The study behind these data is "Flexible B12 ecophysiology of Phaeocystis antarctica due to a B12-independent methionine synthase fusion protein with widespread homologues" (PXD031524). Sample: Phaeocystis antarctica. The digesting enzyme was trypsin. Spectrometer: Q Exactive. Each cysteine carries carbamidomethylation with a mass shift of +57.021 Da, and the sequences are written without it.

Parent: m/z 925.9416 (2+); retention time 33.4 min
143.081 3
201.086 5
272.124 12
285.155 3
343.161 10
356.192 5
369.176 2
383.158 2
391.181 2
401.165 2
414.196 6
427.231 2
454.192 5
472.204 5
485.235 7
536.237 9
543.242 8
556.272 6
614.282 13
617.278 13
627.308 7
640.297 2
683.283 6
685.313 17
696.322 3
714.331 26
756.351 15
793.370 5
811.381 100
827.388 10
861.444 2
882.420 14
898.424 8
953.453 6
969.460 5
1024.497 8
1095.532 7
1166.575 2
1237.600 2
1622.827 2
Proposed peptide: AAEAEAAAAAAAAPPPEDEK (0.99)
Precursor mass error: -0.4 ppm | Explained intensity: 86% | Backbone bonds with an ion: 15 of 19 | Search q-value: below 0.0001 | From protein: RRM domain-containing protein (PANT1444_LOCUS19668, A0A7S0I2A3) | Residues: 54-73 | Protein's organism: Phaeocystis antarctica | Order taken from the database: P16-E17, D18-K20
Assigned peaks:
143.081	b2
201.086	internal-AE
272.124	b3
285.155	internal-AAAA
343.161	b4
391.181	y3
401.165	internal-AEAE
454.192	b5-H2O
472.204	b5
536.237	internal-PPPED
543.242	b6
614.282	b7
617.278	y5
685.313	b8
696.322	y6-H2O
714.331	y6
756.351	b9
793.370	y7-H2O
811.381	y7
827.388	b10
882.420	y8
898.424	b11
953.453	y9
969.460	b12
1024.497	y10
1095.532	y11
1166.575	y12
1237.600	y13